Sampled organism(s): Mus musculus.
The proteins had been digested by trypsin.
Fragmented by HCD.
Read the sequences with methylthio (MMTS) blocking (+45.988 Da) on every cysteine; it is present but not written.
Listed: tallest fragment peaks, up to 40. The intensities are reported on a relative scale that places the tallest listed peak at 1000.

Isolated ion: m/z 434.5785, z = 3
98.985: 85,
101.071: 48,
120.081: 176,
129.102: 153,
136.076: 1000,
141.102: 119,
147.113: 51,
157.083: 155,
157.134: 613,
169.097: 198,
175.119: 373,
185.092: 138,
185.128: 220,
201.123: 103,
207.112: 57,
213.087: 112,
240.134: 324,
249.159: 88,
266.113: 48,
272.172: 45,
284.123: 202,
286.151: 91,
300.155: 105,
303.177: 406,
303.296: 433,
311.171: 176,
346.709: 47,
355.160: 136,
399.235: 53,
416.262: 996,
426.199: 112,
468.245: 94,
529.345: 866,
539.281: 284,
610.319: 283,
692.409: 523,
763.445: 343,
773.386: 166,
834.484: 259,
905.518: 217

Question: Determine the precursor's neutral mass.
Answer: 1300.714 Da, calculated as (m/z − 1.00728) × 3.

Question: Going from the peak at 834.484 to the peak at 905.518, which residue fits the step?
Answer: Taking the difference yields 71.034, in agreement with alanine (A), residue mass 71.037.

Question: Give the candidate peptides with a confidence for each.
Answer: ALDPAAAYLLQR - firm

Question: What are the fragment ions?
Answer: y1+ +R at 175.119 | y2+ +Q at 303.177 | y3+ +L at 416.262 | y4+ +L at 529.345 | y5+ +Y at 692.409 | y5++ at 346.709 | y6+ +A at 763.445 | y7+ +A at 834.484 | y8+ +A at 905.518 | b2+ +AL at 185.128 | b3+ +D at 300.155 | b5+ +PA at 468.245 | b6+ +A at 539.281 | b7+ +A at 610.319 | b8+ +Y at 773.386 | y2-NH3+ at 286.151 | y3-NH3+ at 399.235 | a2+ at 157.134 | int PA-CO at 141.102 | int PA at 169.097 | int DP-CO at 185.092 | int DP at 213.087 | int PAA at 240.134 | int DPA at 284.123 | int PAAA at 311.171 | int DPAA at 355.160 | Q immonium at 101.071 | Y immonium at 136.076